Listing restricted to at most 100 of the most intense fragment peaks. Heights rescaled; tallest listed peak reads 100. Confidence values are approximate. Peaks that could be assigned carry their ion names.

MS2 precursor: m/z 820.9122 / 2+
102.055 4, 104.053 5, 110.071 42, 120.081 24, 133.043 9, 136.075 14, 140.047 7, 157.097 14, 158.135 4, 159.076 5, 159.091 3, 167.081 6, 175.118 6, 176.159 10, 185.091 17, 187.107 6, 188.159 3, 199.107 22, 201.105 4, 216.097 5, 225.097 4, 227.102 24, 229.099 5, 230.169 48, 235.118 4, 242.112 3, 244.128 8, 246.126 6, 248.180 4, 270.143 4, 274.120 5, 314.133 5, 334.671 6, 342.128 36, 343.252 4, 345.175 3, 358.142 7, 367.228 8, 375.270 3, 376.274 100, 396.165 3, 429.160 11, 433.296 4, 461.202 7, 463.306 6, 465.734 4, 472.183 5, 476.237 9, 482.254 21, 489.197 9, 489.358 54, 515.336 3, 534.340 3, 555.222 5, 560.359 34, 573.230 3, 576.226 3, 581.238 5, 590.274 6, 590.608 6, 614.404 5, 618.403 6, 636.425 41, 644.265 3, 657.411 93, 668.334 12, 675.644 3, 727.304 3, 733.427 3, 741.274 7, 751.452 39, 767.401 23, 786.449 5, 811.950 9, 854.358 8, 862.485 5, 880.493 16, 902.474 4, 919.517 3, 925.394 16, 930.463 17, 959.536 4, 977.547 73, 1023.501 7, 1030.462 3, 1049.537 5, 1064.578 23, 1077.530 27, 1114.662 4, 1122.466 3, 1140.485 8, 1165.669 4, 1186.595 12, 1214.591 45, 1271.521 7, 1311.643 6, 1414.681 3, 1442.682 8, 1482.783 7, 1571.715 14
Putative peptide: no reliable match

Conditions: Sample origin: Nematostella vectensis. Experimental condition: material: decellularized mesoglea (extracellular matrix). Digestion was done with trypsin. Mass spectrometer: Q Exactive.